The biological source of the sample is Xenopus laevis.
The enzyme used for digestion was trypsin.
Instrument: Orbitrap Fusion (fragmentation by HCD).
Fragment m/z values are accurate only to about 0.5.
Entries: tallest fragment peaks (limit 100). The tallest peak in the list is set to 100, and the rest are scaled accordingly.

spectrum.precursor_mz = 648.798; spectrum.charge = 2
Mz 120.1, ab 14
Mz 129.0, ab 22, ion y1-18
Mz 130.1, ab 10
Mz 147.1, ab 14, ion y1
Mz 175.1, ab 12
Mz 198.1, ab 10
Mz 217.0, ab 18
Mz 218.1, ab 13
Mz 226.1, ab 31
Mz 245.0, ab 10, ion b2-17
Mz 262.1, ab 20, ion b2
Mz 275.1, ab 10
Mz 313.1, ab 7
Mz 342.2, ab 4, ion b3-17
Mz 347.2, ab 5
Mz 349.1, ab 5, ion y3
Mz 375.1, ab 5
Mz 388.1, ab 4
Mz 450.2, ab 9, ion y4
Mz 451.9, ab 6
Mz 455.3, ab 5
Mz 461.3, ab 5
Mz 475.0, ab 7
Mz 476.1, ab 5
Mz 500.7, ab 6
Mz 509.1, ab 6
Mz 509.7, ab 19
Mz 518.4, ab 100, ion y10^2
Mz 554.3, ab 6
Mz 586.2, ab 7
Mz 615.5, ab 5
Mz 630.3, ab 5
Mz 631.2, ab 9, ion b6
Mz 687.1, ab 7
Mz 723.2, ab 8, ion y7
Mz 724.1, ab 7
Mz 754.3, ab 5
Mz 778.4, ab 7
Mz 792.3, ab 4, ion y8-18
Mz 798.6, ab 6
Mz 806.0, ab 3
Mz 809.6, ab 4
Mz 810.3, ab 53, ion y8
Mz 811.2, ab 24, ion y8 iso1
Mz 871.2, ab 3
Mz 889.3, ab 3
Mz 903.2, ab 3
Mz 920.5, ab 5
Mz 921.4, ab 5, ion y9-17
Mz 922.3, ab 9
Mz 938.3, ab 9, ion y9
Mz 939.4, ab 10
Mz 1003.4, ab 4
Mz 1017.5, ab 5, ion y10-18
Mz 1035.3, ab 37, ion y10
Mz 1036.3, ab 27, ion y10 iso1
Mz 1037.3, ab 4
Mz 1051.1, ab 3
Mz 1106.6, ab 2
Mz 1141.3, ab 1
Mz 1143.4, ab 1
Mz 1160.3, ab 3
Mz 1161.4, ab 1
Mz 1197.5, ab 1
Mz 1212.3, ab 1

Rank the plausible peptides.
FNPQSGTDTMAK
Posterior probability: 99%
Runners-up: -

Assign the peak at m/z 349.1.
The ion observed at m/z 349.1 is y3. It represents the last 3 residues (MAK), charge 1+.

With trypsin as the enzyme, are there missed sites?
None were missed.

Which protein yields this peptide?
Nuclear pore complex protein Nup98-Nup96 (nup98l.L, A0A8J1MAR3), residues 164 to 175 (not unique: other genes encoding it, 1).

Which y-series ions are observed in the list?
y1, y3, y4, y7, y8, y9 and y10.